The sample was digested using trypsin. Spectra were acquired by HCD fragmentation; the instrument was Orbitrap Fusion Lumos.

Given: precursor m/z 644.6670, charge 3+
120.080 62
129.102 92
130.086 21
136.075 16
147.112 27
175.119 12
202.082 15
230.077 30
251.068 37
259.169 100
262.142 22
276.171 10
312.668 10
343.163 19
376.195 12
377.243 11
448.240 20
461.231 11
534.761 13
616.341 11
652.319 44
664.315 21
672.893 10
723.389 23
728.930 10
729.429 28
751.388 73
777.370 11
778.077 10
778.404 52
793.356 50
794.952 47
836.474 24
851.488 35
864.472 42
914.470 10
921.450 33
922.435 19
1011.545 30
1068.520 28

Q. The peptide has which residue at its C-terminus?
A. Lysine, written K.

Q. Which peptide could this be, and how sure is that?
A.
1. SRGFGFVLFKESESVDK - 0.99

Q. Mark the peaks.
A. y(1) (147.112), y(2) (262.142), y(4) (448.240), y(6) (664.315), y(7) (793.356), y(8) (921.450), y(8)++ (461.231), y(9) (1068.520), y(9)++ (534.761), b(6) (652.319), b(7) (751.388), b(7)++ (376.195), b(8) (864.472), b(9) (1011.545), y(1)-H2O (129.102), y(1)-NH3 (130.086), y(16)-NH3++ (914.470), a(7) (723.389), a(8) (836.474), internal-FK (276.171), Imm-F (120.080)

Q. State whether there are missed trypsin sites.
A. Missed after R2 and K10; count 2.